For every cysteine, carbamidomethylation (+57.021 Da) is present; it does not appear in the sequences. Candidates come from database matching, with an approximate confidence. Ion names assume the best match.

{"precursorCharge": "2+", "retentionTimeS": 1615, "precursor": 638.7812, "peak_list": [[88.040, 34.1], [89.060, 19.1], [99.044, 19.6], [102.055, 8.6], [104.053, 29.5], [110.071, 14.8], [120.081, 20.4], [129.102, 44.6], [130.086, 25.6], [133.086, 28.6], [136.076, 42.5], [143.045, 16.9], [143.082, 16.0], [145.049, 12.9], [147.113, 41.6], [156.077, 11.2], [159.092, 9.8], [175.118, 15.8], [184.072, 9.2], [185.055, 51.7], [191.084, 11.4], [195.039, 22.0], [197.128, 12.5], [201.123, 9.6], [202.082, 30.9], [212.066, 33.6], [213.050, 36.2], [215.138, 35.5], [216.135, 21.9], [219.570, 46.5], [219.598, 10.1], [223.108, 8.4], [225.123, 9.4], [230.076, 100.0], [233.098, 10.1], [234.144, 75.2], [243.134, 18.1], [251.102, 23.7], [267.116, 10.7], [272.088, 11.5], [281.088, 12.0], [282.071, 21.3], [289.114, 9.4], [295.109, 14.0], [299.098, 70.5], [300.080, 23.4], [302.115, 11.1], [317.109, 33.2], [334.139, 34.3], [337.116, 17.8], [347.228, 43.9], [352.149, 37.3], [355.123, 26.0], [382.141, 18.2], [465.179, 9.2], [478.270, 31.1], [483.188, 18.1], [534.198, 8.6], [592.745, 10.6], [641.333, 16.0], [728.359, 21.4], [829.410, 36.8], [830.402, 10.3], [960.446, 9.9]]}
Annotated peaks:
147.113: y_1
234.144: y_2
347.228: y_3
478.270: y_4
641.333: y_5
728.359: y_6
829.410: y_7
960.446: y_8
230.076: b_2
317.109: b_3
129.102: y_1-H2O
130.086: y_1-NH3
216.135: y_2-H2O
212.066: b_2-H2O
213.050: b_2-NH3
299.098: b_3-H2O
300.080: b_3-NH3
88.040: a_1
202.082: a_2
289.114: a_3
201.123: internal-LS
223.108: internal-SY-CO
251.102: internal-SY
267.116: internal-YM-CO
295.109: internal-YM
334.139: internal-TSY-H2O
352.149: internal-TSY
382.141: internal-SYM
483.188: internal-MTSY
104.053: Imm-M
136.076: Imm-Y
Candidates, best first: {"DNSMTSYMLSK": "high, 99%"}
Calculated mass: 1275.5475 Da
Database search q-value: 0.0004
Observed mass: 1275.548 Da
Stretches of unproven order: D1-N2

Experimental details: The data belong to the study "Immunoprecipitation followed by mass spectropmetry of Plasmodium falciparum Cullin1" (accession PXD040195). The sample was obtained from Plasmodium falciparum 3D7. Experimental condition: material: parasite lysate (asexual erythrocytic stages); genotype: PfCullin-1 GFP knock-in; treatment: GFP-Trap immunoprecipitation; time: asynchronous culture; medium: RPMI 1640-albumax with human erythrocytes; extract: GFP-Trap eluate, in-gel tryptic digest. Peptides were produced with trypsin as the protease. The instrument in this experiment was Q Exactive HF; ions were fragmented by HCD.